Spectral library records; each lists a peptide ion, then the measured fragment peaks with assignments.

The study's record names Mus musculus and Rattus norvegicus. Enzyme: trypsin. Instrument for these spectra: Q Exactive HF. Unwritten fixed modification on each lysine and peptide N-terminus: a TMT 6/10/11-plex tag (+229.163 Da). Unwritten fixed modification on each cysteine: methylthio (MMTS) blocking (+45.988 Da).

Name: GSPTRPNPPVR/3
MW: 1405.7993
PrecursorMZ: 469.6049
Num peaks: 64
110.071 4
112.086 23 imm(R-NH3)
115.086 18
116.070 18
140.081 4
158.092 22 y1-NH3
162.057 4
167.080 13
169.133 19 int PV-CO
171.112 5 int PT-CO
173.148 6
175.118 100 y1
190.052 34
195.075 7
195.112 4 int PP
197.128 7 int PV
199.070 4
199.107 4 int PT
212.102 23 int PN
222.143 4
226.080 4
230.169 65 tag ion
234.649 5 y4(2+)
259.195 5 a1
266.185 4
276.165 14
287.190 14 b1
311.206 6
313.186 4
338.180 13
346.227 22 a2
350.717 7
354.212 15 y3-NH3
364.714 29 b5(2+)
371.238 6 y3
374.222 53 b2
376.273 39
386.206 4
386.258 4
401.760 5
409.723 10
434.238 4
437.279 27
451.264 15 y4-NH3
456.265 5
462.226 4
464.267 7
487.305 5
505.317 17
518.790 5 b8(2+)
565.805 12
567.315 13 b9(2+)
572.323 12 b4
582.332 5 y5
588.316 15
594.847 4
602.851 30
616.849 23 b10(2+)
625.340 26
625.844 31
679.385 54 y6
711.395 13 b5-NH3
748.401 15
783.393 6
Assignment confidence: near certain

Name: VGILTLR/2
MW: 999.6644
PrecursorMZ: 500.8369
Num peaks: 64
110.071 2
112.086 3 imm(R-NH3)
115.086 3
116.070 8
120.080 9
136.075 22
143.117 10
144.114 2
156.112 2
158.092 17 y1-NH3
159.076 2
169.060 2
171.112 3
173.149 4
175.118 44 y1
176.159 4
183.112 4
186.086 3
186.152 3
186.304 2
187.143 12
188.158 10
197.127 3
215.138 4
223.106 2
228.133 2
230.169 100 tag ion
246.154 2
247.196 4
271.175 8 y2-NH3
301.242 26 a1
328.129 2
329.236 41 b1
361.706 6
376.273 42
386.258 31 b2
390.718 2
420.278 3
448.308 3
471.346 16 a3
475.308 3
475.342 44
476.304 26
478.822 4
564.061 2
574.408 19
611.370 7
612.425 18 b4
639.365 19
643.252 3
672.435 16 y6
695.462 4 b5-H2O
713.471 23 b5
740.414 8
771.502 8
797.432 7
814.461 7
826.552 4 b6
842.539 11
843.539 22
845.548 20
846.550 24
897.496 3
925.492 11
Assignment confidence: very likely